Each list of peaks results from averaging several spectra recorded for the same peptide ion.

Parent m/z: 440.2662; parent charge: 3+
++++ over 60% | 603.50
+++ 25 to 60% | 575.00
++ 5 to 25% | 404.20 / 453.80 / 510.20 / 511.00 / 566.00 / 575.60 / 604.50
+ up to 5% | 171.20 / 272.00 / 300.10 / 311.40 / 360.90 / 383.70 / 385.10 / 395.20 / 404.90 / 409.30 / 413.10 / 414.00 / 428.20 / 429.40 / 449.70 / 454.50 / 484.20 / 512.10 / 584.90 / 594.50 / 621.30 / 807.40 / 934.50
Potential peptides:
  IGELVSVHVIPR	near certain, 99%
Molecular formula: C60H103N17O16; Monoisotopic mass: 1317.7769 Da; Intensity explained: 74%; Bond coverage: 8 of 11; Taxon: Escherichia coli
Identified fragments:
ion	m/z
b2	171.20
y3	385.10
y7++	404.20
b4	413.10
y8++	453.80
y4	484.20
y9++	510.20
y10-H2O++	566.00
y10++	575.00
y11++	603.50
y5	621.30
y7	807.40
b9	934.50

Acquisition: The sample originates from Escherichia coli. Precursors were fragmented using CID. The fragment scans are low resolution (about ±0.5 m/z).